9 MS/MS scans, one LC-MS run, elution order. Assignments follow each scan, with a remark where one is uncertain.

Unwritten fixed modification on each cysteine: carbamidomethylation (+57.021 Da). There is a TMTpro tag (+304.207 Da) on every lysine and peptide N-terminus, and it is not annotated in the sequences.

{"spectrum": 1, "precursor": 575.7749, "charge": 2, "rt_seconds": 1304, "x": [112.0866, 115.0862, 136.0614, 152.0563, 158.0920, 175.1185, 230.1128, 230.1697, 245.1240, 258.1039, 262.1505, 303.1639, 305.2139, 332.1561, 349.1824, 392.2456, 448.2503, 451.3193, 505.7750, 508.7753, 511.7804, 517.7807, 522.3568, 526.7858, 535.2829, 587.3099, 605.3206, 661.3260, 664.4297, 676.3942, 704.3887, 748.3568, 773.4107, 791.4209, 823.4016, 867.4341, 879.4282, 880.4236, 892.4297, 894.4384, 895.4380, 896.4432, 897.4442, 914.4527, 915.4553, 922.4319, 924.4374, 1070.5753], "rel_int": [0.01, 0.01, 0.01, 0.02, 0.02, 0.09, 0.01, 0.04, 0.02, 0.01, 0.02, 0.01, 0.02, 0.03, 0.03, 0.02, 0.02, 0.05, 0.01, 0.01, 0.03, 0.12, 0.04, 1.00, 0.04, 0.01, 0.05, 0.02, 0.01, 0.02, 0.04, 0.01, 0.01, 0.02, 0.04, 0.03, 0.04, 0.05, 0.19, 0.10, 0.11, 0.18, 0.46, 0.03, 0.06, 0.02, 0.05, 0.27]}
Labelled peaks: 175.1185 is y1 +R, 262.1505 is y2 +S, 349.1824 is y3 +S, 448.2503 is y4 +V, 535.2829 is y5 +S, 392.2456 is b1 +S, 158.0920 is y1-17, 245.1240 is y2-17, 332.1561 is y3-17, 661.3260 is y7-98, 605.3206 is b4-98, 704.3887 is b5-98, 791.4209 is b6-98, 526.7858 is precursor-98^2+, 112.0866 is Imm-R-17, 305.2139 is whole tag
Leading candidate: SGS(+79.97)SVSSR
Posterior probability: 85%
Other candidates: SGSS(+79.97)VSSR (confidence 5%)
The peaks do not settle the modification site.
Precursor error: +0.1 ppm | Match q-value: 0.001 | Species: Mus musculus | Order not fixed by the main ion series: G2-S3

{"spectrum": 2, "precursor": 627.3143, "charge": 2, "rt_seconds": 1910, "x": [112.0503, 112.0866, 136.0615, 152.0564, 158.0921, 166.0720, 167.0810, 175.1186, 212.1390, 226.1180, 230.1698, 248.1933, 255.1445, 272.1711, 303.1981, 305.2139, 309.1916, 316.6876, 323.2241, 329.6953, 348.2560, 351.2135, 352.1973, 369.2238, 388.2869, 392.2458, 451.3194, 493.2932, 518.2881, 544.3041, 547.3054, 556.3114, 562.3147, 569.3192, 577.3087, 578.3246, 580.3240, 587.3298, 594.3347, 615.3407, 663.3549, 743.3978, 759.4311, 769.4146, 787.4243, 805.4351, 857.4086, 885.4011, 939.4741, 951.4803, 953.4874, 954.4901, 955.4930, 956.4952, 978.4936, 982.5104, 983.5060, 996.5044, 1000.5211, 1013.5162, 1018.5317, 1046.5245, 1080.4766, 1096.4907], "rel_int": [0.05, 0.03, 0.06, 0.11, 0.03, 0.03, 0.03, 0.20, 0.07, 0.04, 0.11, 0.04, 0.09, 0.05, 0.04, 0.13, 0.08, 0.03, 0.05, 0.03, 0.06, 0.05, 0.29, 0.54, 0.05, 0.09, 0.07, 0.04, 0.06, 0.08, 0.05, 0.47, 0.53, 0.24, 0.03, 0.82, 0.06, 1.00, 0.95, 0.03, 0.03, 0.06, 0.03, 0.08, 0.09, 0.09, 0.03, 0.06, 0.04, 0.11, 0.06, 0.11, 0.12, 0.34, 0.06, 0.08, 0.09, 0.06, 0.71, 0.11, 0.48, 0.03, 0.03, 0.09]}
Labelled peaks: 175.1186 is y1 +R, 272.1711 is y2 +P, 369.2238 is y3 +P, 594.3347 is y5 +PQ, 392.2458 is b1 +S, 493.2932 is b2 +T, 885.4011 is b5 +S(+79.97)PQ, 158.0921 is y1-17, 255.1445 is y2-17, 351.2135 is y3-18, 352.1973 is y3-17, 577.3087 is y5-17, 663.3549 is y6-98, 562.3147 is b3-98, 787.4243 is b5-98, 857.4086 is a5, 578.3246 is precursor-98^2+, 112.0866 is Imm-R-17, 305.2139 is whole tag
Leading candidate: STS(+79.97)PQPPR
Posterior probability: 99%
Precursor error: +0.2 ppm | Species: Mus musculus | Order not fixed by the main ion series: P4-Q5

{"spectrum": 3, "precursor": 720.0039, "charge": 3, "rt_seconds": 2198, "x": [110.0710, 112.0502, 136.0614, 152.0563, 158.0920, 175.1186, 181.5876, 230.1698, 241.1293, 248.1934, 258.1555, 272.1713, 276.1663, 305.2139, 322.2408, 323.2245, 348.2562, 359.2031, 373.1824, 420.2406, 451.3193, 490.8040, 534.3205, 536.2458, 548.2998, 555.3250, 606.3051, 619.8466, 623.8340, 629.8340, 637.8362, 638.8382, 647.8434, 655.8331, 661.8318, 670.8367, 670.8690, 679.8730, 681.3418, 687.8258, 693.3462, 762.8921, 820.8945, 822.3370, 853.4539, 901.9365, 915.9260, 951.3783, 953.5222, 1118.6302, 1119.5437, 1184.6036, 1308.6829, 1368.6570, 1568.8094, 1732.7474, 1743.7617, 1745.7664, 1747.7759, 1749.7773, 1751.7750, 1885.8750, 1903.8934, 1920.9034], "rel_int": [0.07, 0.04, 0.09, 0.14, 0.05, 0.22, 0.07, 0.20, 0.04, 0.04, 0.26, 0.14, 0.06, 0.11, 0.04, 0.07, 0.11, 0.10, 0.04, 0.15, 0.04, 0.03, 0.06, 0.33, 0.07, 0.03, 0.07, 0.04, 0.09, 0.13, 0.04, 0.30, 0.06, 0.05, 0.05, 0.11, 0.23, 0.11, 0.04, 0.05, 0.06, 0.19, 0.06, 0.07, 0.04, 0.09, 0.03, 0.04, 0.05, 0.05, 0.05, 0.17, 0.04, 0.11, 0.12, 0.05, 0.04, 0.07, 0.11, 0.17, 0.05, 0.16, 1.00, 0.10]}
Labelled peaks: 175.1186 is y1 +R, 420.2406 is b1 +D, 548.2998 is b2 +Q, 490.8040 is b3^2+ +K, 555.3250 is b4^2+ +E, 619.8466 is b5^2+ +E, 762.8921 is b8^2+ +GND, 901.9365 is b10^2+ +YD, 158.0920 is y1-17, 258.1555 is y2-98, 373.1824 is y3-98, 536.2458 is y4-98, 822.3370 is y7-98, 951.3783 is y8-98, 820.8945 is y11-98^2+, 305.2139 is whole tag
Leading candidate: DQKEEGNDYDT(+79.97)R
Posterior probability: 99%
Precursor error: +1.2 ppm | Species: Mus musculus | Order not fixed by the main ion series: G6-D8, Y9-D10

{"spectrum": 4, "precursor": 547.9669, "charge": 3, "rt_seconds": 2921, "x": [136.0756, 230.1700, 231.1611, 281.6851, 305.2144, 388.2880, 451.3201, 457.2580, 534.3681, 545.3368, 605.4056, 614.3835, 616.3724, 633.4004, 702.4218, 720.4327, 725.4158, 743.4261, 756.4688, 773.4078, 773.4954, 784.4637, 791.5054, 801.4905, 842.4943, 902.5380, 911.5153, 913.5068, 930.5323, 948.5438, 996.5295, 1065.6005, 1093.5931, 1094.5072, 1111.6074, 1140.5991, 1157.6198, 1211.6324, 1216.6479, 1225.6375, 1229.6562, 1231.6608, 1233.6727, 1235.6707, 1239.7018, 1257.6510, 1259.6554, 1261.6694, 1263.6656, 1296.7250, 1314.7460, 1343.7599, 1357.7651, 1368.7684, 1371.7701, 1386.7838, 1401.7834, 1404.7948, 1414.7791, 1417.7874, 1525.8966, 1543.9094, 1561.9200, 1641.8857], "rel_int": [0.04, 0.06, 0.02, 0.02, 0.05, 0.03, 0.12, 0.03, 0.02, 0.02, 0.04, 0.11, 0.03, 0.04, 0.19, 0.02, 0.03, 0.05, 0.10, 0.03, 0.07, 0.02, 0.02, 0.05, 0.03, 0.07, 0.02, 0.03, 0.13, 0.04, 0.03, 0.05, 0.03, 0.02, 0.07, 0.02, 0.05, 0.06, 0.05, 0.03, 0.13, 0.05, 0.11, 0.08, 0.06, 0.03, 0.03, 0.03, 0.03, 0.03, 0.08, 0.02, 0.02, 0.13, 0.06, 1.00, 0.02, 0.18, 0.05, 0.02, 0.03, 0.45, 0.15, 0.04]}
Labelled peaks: 451.3201 is y1 +K, 614.3835 is y2 +Y, 743.4261 is y3 +E, 842.4943 is y4 +V, 231.1611 is b1^2+ +R, 281.6851 is b2^2+ +T, 633.4004 is b3 +A, 725.4158 is y3-18, 911.5153 is y5-98, 545.3368 is b2-17, 616.3724 is b3-17, 702.4218 is b4-98, 801.4905 is b5-98, 930.5323 is b6-98, 1093.5931 is b7-98, 534.3681 is a2, 605.4056 is a3, 1641.8857 is precursor, 136.0756 is Imm-Y, 305.2144 is whole tag
Leading candidate: RTAS(+79.97)VEYK
Posterior probability: 99%
Precursor error: +0.3 ppm | Species: Mus musculus | Order not fixed by the main ion series: none

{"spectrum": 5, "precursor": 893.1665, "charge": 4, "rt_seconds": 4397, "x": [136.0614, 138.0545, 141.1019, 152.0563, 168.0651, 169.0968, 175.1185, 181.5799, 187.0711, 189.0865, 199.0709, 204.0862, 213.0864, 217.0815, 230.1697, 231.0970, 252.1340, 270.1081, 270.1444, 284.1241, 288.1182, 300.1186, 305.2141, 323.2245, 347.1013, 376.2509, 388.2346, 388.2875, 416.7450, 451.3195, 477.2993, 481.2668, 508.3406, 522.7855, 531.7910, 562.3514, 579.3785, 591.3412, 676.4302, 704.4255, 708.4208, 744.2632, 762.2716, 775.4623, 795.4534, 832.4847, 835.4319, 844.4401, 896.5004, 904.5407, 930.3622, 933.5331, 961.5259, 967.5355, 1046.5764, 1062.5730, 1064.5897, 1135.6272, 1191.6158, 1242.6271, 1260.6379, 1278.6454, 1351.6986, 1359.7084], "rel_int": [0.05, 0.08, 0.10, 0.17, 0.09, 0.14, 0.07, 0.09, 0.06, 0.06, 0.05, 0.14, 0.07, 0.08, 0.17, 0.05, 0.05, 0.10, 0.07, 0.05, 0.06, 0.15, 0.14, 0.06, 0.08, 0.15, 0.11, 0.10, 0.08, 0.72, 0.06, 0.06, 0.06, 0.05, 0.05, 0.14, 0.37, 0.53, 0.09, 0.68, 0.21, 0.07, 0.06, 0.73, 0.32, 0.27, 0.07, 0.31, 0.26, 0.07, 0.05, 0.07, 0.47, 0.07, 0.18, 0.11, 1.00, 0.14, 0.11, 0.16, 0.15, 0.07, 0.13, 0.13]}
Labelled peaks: 451.3195 is y1 +K, 579.3785 is y2 +Q, 708.4208 is y3 +E, 795.4534 is y4 +S, 896.5004 is y5 +T, 967.5355 is y6 +A, 1064.5897 is y7 +P, 1135.6272 is y8 +A, 1351.6986 is y10 +SE, 376.2509 is b1 +A, 477.2993 is b2 +T, 591.3412 is b3 +N, 704.4255 is b4 +L, 775.4623 is b5 +A, 832.4847 is b6 +G, 961.5259 is b7 +E, 1062.5730 is b8 +T, 1191.6158 is b9 +E, 1278.6454 is b10 +S, 562.3514 is y2-17, 1046.5764 is y7-18, 1260.6379 is b10-18, 1359.7084 is b11-18, 676.4302 is a4, 933.5331 is a7, 141.1019 is int(AP-28), 169.0968 is int(AP), 187.0711 is int(GE), 189.0865 is int(TS), 199.0709 is int(ES-18), 213.0864 is int(ET-18), 217.0815 is int(ES), 231.0970 is int(ET), 252.1340 is int(PAT-18), 270.1081 is int(GET-18), 270.1444 is int(PAT), 288.1182 is int(GET), 347.1013 is int(DCA), 305.2141 is whole tag
Leading candidate: ATNLAGETESVS(+79.97)DCADNVSEAPATSEQK
Posterior probability: 65%
Other candidates: ATNLAGETES(+79.97)VSDCADNVSEAPATSEQK (confidence 30%)
The peaks do not settle the modification site.
Species: Mus musculus

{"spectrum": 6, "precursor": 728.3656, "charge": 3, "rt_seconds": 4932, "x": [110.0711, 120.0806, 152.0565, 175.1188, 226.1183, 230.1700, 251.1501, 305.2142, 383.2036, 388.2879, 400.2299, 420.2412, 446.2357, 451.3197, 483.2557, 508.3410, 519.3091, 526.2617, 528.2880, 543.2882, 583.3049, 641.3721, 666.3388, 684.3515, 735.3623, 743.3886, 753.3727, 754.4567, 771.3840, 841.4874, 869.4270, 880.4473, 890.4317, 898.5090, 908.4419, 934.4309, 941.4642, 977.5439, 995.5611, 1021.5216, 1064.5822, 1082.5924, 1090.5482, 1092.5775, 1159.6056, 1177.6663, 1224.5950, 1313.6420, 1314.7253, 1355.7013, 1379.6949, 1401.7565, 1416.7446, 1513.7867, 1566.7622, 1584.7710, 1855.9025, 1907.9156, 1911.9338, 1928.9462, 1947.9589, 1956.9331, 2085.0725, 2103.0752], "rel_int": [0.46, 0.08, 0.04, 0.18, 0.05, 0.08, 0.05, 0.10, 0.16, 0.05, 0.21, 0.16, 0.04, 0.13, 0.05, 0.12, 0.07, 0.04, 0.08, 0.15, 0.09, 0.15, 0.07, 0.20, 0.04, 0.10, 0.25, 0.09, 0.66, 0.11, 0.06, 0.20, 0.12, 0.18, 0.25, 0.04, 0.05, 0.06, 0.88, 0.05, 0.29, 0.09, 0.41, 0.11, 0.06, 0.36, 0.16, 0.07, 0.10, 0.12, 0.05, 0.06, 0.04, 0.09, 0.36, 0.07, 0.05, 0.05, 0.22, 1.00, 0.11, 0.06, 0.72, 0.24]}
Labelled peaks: 175.1188 is y1 +R, 400.2299 is y3 +PQ, 528.2880 is y4 +Q, 641.3721 is y5 +I, 754.4567 is y6 +I, 841.4874 is y7 +S, 898.5090 is y8 +G, 995.5611 is y9 +P, 420.2412 is b1 +D, 583.3049 is b2 +Y, 684.3515 is b3 +T, 771.3840 is b4 +S, 908.4419 is b5 +H, 1021.5216 is b6 +L, 383.2036 is y3-17, 977.5439 is y9-18, 1064.5822 is y10-98, 1177.6663 is y11-98, 1314.7253 is y12-98, 1401.7565 is y13-98, 666.3388 is b3-18, 753.3727 is b4-18, 890.4317 is b5-18, 1090.5482 is b7-98, 743.3886 is a4, 880.4473 is a5, 226.1183 is int(QP), 251.1501 is int(HL), 110.0711 is Imm-H, 305.2142 is whole tag
Leading candidate: DYTSHLS(+79.97)PGSIIQPQR
Posterior probability: 99%
Precursor error: +0.2 ppm | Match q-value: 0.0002 | Species: Mus musculus | Order not fixed by the main ion series: P14-Q15

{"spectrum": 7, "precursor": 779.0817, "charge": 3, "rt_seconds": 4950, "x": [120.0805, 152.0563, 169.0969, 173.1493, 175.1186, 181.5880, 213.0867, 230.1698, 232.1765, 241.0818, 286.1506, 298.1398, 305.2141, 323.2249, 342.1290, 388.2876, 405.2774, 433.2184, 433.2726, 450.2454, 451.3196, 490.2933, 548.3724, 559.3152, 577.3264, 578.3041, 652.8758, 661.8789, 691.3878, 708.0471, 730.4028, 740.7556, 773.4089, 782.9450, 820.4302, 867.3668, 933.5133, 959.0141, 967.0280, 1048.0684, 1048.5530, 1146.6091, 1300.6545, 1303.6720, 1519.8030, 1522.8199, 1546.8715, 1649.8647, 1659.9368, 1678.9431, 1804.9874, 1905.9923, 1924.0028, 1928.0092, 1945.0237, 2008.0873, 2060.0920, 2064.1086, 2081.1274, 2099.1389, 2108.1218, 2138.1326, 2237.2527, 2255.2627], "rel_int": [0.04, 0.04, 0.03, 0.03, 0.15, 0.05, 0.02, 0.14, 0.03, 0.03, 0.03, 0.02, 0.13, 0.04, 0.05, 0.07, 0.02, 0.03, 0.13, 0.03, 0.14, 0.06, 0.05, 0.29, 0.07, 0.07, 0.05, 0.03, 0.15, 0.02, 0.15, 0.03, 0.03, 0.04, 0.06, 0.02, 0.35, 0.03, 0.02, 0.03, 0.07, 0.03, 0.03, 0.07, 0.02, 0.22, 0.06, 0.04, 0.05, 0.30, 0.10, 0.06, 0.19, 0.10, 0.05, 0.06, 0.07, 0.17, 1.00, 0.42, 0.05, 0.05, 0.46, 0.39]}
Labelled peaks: 175.1186 is y1 +R, 450.2454 is y3 +FQ, 578.3041 is y4 +Q, 691.3878 is y5 +I, 820.4302 is y6 +E, 933.5133 is y7 +I, 1678.9431 is y11, 433.2726 is b1 +Q, 490.2933 is b2 +G, 286.1506 is y2-17, 433.2184 is y3-17, 1804.9874 is y13-98, 559.3152 is b3-98, 652.8758 is b7-98^2+, 1546.8715 is b9-98, 405.2774 is a1, 773.4089 is precursor-17^3+, 120.0805 is Imm-F, 305.2141 is whole tag
Leading candidate: QGS(+79.97)PTKDIEIQFQR
Posterior probability: 85%
Other candidates: QGSPT(+79.97)KDIEIQFQR (confidence 15%)
The peaks do not settle the modification site.
Precursor error: +0.1 ppm | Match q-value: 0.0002 | Species: Mus musculus | Order not fixed by the main ion series: P4-D7, F12-Q13

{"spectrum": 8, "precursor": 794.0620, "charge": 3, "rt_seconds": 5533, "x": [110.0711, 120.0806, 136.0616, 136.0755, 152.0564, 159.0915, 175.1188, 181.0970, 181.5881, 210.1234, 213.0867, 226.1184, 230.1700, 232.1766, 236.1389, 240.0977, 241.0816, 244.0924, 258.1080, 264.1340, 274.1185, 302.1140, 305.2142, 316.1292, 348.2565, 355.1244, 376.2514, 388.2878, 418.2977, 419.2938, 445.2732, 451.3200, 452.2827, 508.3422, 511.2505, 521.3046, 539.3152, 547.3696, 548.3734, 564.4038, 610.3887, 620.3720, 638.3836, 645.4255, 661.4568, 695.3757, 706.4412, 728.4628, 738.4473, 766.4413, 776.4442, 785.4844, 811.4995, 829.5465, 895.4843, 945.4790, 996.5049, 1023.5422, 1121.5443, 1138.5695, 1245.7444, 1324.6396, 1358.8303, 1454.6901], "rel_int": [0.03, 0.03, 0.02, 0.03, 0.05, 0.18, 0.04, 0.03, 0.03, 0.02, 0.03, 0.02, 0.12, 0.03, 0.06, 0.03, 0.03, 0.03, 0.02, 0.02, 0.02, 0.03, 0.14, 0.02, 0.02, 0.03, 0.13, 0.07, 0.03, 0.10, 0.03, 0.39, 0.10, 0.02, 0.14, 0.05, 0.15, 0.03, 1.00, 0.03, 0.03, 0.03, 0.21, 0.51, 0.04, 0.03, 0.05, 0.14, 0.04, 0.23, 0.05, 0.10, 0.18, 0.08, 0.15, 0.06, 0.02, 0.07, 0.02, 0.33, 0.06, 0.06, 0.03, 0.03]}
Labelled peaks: 451.3200 is y1 +K, 548.3734 is y2 +P, 645.4255 is y3 +P, 452.2827 is b1 +F, 539.3152 is b2 +S, 638.3836 is b3 +V, 766.4413 is b4 +Q, 895.4843 is b5 +E, 1023.5422 is b6 +Q, 1138.5695 is b7 +D, 1324.6396 is b8 +W, 728.4628 is y4-98, 521.3046 is b2-18, 620.3720 is b3-18, 1121.5443 is b7-17, 610.3887 is a3, 738.4473 is a4, 240.0977 is int(QE-18), 244.0924 is int(QD), 258.1080 is int(QE), 274.1185 is int(DW-28), 302.1140 is int(DW), 316.1292 is int(WE), 120.0806 is Imm-F, 159.0915 is Imm-W, 305.2142 is whole tag
Leading candidate: FSVQEQDWETT(+79.97)PPK
Posterior probability: 95%
Precursor error: -0.1 ppm | Species: Mus musculus | Order not fixed by the main ion series: E9-T11

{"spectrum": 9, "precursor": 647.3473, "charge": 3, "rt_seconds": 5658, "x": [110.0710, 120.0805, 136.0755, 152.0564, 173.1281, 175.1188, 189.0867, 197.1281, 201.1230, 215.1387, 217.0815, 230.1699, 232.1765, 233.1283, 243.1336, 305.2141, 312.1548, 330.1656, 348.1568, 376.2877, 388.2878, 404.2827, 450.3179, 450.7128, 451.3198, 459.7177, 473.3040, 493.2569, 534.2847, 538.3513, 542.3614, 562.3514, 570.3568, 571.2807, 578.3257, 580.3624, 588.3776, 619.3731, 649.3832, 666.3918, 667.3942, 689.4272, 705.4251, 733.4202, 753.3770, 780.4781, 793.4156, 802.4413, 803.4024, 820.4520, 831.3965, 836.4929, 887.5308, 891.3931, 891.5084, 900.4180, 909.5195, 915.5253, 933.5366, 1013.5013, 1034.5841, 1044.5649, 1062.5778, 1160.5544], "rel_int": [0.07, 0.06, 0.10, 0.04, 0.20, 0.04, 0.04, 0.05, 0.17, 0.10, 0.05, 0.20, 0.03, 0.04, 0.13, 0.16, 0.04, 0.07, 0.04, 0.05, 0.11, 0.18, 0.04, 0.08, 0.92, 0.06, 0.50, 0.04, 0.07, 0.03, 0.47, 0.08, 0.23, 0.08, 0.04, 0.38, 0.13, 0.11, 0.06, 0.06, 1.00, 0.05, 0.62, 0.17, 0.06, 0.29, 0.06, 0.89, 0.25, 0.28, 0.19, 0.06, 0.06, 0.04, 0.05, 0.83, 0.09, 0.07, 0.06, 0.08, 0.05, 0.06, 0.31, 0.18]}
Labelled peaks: 451.3198 is y1 +K, 580.3624 is y2 +E, 667.3942 is y3 +S, 780.4781 is y4 +I, 909.5195 is y5 +E, 404.2827 is b1 +V, 571.2807 is b2 +S(+79.97), 831.3965 is b4 +PY, 1160.5544 is b7 +SLE, 562.3514 is y2-18, 649.3832 is y3-18, 891.5084 is y5-18, 473.3040 is b2-98, 570.3568 is b3-98, 733.4202 is b4-98, 820.4520 is b5-98, 900.4180 is b5-18, 933.5366 is b6-98, 1013.5013 is b6-18, 1062.5778 is b7-98, 376.2877 is a1, 803.4024 is a4, 173.1281 is int(SL-28), 189.0867 is int(SE-28), 201.1230 is int(SL), 215.1387 is int(LE-28), 217.0815 is int(SE), 243.1336 is int(LE), 312.1548 is int(SLE-18), 330.1656 is int(SLE), 348.1568 is int(PYS), 136.0755 is Imm-Y, 305.2141 is whole tag
Leading candidate: VS(+79.97)PYSLEISEK
Posterior probability: 99%
Precursor error: +0.0 ppm | Species: Mus musculus | Order not fixed by the main ion series: P3-Y4, S5-L6

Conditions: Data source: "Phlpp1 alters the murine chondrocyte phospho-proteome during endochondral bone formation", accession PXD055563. The sample comes from Mus musculus. Digested with trypsin. The mass spectrometer was Orbitrap Fusion Lumos.